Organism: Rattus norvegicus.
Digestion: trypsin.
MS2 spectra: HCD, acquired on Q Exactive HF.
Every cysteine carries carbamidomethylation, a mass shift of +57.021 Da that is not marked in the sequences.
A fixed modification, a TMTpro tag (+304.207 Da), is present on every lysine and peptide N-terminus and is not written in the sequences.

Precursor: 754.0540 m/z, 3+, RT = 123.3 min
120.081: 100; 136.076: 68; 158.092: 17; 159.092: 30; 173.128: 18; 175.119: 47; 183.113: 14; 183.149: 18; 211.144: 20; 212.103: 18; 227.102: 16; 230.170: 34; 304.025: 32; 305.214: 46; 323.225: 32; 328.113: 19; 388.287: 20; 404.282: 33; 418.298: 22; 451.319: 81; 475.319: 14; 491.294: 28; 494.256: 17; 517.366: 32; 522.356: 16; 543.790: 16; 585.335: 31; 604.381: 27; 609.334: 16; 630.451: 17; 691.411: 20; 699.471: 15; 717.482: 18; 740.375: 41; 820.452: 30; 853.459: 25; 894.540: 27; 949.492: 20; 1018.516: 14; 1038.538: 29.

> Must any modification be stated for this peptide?
No.

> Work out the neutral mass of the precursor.
By the relation M = (m/z − 1.00728) × 3, M is 2259.140 Da.

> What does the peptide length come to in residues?
Number of residues: 16.

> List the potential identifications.
WLSEECINAIMSFVTR
Confidence: almost certain

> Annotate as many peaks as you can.
immonium F 120.08; y_1-NH3 158.09; immonium W 159.09; y_1 175.12; whole tag 305.21; b_1 491.29; b_2 604.38; y_5 609.33; b_3 691.41; y_6 740.38; b_4 820.45; y_7 853.46; b_5 949.49; y_9 1038.54

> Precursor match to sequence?
Computed m/z 754.0524, giving +2.2 ppm error.

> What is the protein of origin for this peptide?
Enoyl-CoA delta isomerase 2 (Eci2, Q5XIC0), residues 372 to 387; the same sequence is also encoded elsewhere (other genes: 1).

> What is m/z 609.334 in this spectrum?
Ion y_5 is the peak at m/z 609.334: the last 5 residues (SFVTR), charge 1+.